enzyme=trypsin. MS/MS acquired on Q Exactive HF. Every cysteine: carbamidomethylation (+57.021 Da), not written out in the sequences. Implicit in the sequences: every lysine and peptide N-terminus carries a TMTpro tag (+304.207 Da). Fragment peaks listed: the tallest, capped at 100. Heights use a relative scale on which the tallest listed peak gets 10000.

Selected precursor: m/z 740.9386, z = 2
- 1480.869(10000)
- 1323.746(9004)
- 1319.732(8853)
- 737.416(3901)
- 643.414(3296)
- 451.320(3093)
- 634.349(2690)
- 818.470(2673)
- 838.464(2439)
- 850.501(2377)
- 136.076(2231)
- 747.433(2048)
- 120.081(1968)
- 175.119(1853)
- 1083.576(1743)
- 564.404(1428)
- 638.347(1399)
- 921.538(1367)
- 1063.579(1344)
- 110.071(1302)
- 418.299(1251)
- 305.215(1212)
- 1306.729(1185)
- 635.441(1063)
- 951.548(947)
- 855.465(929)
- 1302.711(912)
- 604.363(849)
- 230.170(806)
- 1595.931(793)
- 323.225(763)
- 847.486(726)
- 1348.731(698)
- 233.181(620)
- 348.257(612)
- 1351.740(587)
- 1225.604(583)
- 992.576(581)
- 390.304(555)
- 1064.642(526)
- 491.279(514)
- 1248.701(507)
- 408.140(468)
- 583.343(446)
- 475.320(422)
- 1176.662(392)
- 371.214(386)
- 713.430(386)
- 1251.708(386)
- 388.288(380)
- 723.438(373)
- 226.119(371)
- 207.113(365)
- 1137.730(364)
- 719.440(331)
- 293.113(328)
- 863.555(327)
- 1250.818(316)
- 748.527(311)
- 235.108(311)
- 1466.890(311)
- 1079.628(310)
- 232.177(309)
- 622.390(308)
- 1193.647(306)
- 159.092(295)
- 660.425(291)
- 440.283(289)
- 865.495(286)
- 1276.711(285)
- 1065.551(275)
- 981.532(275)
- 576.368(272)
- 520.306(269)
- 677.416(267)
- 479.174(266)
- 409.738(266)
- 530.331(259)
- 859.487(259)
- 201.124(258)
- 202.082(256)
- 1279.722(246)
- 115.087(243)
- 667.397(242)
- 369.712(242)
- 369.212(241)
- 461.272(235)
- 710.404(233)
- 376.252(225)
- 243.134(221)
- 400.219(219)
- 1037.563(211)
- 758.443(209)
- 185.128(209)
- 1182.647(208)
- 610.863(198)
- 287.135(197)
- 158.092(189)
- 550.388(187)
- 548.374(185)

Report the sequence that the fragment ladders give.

Precursor: m/z 740.9386; charge: 2+; neutral mass: 1479.863 Da.

y ladder, starting at 19.018 for water plus a proton, read from the C-terminus:
y1 175.119: +156.101 = R
y? 530.331: +355.212 = a stretch that the mass alone does not identify
y? 643.414: +113.083 = L/I
y? 758.443: +115.029 = D
y? 859.487: +101.044 = T
y? 1063.579: +204.092 = a gap, perhaps F + G
Between the last y ion and the whole peptide (MH+): 417.29 = L/I with the terminal +304.21

b series, N-terminal end first, starting from the mass of a proton (1.007):
b1 418.299: +417.292 = L/I with the terminal +304.21
b2 475.320: +57.021 = G
b3 622.390: +147.070 = F
b4 723.438: +101.048 = T
b5 838.464: +115.026 = D
b6 951.548: +113.084 = L/I
b7 1064.642: +113.094 = L/I
End of the b ladder to MH+ - H2O: 398.22 = a stretch that the mass alone does not identify

Between the cleavages of b 1064.642 and y 175.119, by the precursor mass: 242.12 = a gap, perhaps E + L/I, or N + Q

Partial sequence: LGFTDLL(242.12 Da)R. Any L could be I.

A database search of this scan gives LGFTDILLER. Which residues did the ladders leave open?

The gap of 242.12 is LE, calculated 242.127.
The whole peptide comes to 1479.862 Da, against 1479.863 measured.

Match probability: 0.99
Fragment annotation: imm(F) at 120.081, y1-NH3 at 158.092, y1 at 175.119, y2-NH3 at 287.135, whole tag at 305.215, y6-NH3++ at 371.214, a1 at 390.304, y3-NH3 at 400.219, b1 at 418.299, b2 at 475.320, y4 at 530.331, b3 at 622.390, y5 at 643.414, b4 at 723.438, y6 at 758.443, b5 at 838.464, y7 at 859.487, b6 at 951.548, y9 at 1063.579, b7 at 1064.642, p at 1480.869